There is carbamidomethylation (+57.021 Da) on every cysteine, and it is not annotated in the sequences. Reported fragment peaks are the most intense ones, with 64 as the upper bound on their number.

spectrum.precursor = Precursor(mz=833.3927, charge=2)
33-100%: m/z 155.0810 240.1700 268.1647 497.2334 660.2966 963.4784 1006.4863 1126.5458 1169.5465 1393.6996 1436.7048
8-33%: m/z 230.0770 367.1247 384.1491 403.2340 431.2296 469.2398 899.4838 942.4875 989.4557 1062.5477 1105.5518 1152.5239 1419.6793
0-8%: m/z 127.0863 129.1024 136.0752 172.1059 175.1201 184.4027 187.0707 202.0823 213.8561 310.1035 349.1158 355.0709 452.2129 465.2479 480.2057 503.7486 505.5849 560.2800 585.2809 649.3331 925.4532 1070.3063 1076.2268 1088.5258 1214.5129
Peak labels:
y(3) 465.2479
y(8) 1006.4863
y(8)²⁺ 503.7486
y(9) 1169.5465
y(9)²⁺ 585.2809
y(12) 1436.7048
b(2) 230.0770
b(4) 384.1491
b(5) 497.2334
b(6) 660.2966
y(1)-H2O 129.1024
y(8)-CH4SO 942.4875
y(8)-NH3 989.4557
y(9)-CH4SO 1105.5518
y(9)-NH3 1152.5239
y(12)-NH3 1419.6793
b(3)-NH3 310.1035
b(4)-NH3 367.1247
b(5)-NH3 480.2057
a(2) 202.0823
a(5) 469.2398
PG-CO internal 127.0863
PG internal 155.0810
PGI internal 268.1647
PGIY internal 431.2296
immonium Y 136.0752
Candidates:
* NDPGIYPSEEVM[Oxidation]K[Carbamyl]K	weak, 40%
* anything else	weak, 60%
Observed mass: 1664.771 Da

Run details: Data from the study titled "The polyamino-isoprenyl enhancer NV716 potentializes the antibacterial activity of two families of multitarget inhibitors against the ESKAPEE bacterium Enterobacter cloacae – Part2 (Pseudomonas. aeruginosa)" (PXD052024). The sample comes from Pseudomonas aeruginosa BWHPSA046. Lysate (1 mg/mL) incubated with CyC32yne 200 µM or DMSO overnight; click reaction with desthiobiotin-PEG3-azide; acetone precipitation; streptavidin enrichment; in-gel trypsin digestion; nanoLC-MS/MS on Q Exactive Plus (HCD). Enzymatic digestion was performed using trypsin. Mass spectrometer used: Q Exactive Plus. The software merged each recognised isotope cluster into one peak at charge 1.